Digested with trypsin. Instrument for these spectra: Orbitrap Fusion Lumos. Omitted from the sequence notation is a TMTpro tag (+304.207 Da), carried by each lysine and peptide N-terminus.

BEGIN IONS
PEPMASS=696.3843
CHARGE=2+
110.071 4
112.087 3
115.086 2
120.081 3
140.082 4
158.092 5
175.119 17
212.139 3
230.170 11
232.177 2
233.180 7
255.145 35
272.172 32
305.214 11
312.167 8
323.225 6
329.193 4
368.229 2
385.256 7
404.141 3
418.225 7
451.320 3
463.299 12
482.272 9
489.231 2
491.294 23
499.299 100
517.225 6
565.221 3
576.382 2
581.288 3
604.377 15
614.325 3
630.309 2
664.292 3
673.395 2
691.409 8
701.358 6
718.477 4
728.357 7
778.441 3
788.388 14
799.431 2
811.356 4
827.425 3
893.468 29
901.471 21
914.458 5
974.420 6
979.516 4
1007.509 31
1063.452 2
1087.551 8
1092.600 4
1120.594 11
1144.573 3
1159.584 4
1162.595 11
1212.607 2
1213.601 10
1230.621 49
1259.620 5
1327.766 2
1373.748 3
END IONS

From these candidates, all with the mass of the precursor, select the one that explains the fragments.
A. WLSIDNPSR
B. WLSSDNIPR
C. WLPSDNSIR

B. b and y ions matched in the spectrum: 7 for A, 15 for B and 5 for C.

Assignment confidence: confident
What each peak is:
m/z 499.299: y4
m/z 255.145: y2-NH3
m/z 272.172: y2
m/z 1007.509: b6
m/z 893.468: b5
m/z 491.294: b1
m/z 901.471: y8
m/z 175.119: y1
m/z 604.377: b2
m/z 788.388: y7
m/z 463.299: a1
m/z 305.214: whole tag
m/z 1120.594: b7
m/z 482.272: y4-NH3
m/z 691.409: b3
m/z 385.256: y3
m/z 701.358: y6
m/z 158.092: y1-NH3
m/z 979.516: a6
m/z 1092.600: a7
m/z 112.087: imm(R-NH3)
m/z 778.441: b4
m/z 614.325: y5
m/z 404.141: internal SSDN
m/z 368.229: y3-NH3
m/z 673.395: b3-H2O
m/z 576.382: a2